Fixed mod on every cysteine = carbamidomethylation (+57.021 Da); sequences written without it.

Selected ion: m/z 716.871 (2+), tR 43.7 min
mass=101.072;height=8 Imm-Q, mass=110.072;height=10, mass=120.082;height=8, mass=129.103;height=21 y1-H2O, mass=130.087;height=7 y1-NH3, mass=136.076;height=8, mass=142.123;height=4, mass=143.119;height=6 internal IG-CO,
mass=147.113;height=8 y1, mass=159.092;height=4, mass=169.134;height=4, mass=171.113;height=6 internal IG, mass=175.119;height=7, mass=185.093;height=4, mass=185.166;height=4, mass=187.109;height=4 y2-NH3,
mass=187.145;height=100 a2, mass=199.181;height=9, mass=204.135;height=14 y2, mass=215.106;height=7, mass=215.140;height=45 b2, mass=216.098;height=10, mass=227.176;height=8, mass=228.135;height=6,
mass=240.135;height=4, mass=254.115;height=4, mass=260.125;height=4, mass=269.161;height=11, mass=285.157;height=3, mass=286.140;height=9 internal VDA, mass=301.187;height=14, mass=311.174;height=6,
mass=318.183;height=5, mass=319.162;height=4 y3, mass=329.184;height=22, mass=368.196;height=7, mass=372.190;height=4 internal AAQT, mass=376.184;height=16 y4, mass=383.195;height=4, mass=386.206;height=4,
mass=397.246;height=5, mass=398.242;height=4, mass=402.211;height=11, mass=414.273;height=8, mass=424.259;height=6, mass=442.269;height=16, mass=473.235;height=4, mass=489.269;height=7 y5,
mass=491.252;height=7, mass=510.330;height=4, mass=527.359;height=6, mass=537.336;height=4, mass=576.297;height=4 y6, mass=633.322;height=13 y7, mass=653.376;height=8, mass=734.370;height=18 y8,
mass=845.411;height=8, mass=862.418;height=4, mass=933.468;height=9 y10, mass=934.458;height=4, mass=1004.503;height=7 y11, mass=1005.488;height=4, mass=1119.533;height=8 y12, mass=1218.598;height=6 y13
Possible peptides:
1) TIVDAAQTGSIGDGK (0.99)
Modifications: none; Formula: C59H101N17O24; Calculated monoisotopic mass: 1431.7205 Da; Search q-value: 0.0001; Neutral mass: 1431.727 Da

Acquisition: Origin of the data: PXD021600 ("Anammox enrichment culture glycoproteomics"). Species in the dataset: Candidatus Kuenenia stuttgartensis and Candidatus Brocadia sapporoensis. Experimental condition: material: enrichment culture biomass. The proteins were cleaved with trypsin. Instrument: Q Exactive, HCD.